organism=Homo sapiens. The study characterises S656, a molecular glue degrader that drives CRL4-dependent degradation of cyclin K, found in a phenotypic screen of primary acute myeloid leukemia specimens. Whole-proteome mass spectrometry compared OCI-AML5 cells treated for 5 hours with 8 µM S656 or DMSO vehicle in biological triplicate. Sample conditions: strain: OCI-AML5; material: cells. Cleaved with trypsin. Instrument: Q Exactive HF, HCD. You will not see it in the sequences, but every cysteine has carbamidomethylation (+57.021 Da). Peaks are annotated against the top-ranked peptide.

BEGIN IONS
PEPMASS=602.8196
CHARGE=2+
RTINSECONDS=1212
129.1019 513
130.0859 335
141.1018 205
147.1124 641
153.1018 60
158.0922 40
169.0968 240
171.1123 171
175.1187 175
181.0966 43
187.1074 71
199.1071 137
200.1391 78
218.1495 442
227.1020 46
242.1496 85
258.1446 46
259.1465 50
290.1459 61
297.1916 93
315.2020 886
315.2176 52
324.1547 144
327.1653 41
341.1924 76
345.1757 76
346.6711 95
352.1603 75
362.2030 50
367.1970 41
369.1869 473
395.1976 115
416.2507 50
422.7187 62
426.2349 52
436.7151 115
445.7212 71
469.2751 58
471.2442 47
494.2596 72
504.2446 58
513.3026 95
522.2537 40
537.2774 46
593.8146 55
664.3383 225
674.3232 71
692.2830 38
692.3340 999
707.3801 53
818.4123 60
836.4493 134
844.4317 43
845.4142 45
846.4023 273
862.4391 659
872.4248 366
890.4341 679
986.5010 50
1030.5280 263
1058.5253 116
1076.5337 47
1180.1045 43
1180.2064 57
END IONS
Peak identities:
147.11  y1 +K
218.15  y2 +A
315.20  y3 +P
416.25  y4 +T
1076.53  y10
395.20  b7^2
890.43  b8 +T
445.72  b8^2
1058.53  b10 +PA
129.10  y1-H2O
130.09  y1-NH3
200.14  y2-H2O
297.19  y3-H2O
199.11  b2-NH3
872.42  b8-H2O
436.72  b8-H2O^2
862.44  a8
1030.53  a10
593.81  p-H2O^2
327.17  KDT-H2O internal
345.18  KDT internal
Best match: KSWGSKDTPAK, 0.98
Precursor error: -0.1 ppm | Bonds covered: 5 of 10 | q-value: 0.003 | Protein: Protein FAM83E (FAM83E, Q2M2I3) | Organism: Homo sapiens | Precursor neutral mass: 1203.625 Da